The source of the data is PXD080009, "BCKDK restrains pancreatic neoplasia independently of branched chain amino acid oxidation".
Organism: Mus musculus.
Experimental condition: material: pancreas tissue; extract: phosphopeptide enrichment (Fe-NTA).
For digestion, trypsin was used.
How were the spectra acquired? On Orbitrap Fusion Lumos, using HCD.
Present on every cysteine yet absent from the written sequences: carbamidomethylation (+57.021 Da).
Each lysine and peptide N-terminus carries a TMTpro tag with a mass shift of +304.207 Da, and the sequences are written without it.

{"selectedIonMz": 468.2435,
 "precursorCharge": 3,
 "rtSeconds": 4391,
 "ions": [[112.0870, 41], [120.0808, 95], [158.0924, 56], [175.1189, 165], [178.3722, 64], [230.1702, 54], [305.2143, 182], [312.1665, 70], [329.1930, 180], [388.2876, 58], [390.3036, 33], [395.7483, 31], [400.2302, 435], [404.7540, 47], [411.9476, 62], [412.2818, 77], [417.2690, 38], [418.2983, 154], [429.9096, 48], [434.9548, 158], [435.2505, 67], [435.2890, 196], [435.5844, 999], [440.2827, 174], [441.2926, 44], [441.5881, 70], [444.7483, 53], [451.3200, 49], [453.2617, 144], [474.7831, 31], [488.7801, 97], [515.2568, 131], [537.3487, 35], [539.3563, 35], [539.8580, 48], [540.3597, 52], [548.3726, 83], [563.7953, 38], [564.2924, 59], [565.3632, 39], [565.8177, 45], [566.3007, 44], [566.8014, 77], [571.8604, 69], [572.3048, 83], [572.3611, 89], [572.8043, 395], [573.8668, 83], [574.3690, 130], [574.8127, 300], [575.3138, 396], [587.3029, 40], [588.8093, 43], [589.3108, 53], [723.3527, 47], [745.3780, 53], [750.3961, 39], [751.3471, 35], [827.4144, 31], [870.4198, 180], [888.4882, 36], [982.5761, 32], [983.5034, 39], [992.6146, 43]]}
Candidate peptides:
1. LFS[+79.9663]RDAPGR - 0.99
Modifications: phosphorylation on S3 | Chemical formula: C52[13C]7H97N16[15N]2O19P | Theoretical neutral mass: 1401.7091 Da | Precursor mass error: -0.3 ppm | Matched intensity: 42% | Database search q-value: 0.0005 | Stretches of unproven order: S3-R4, P7-G8
Peak assignments: [(112.0870, "imm R-NH3"), (120.0808, "imm F"), (158.0924, "y1-NH3"), (175.1189, "y1"), (305.2143, "intact tag"), (312.1665, "y3-NH3"), (329.1930, "y3"), (390.3036, "a1"), (395.7483, "b4-H3PO4²⁺"), (400.2302, "y4"), (418.2983, "b1"), (435.5844, "p-H3PO4³⁺"), (453.2617, "b5-H3PO4²⁺"), (488.7801, "b6-H3PO4²⁺"), (515.2568, "y5"), (565.3632, "b2"), (565.8177, "b8-H3PO4²⁺")]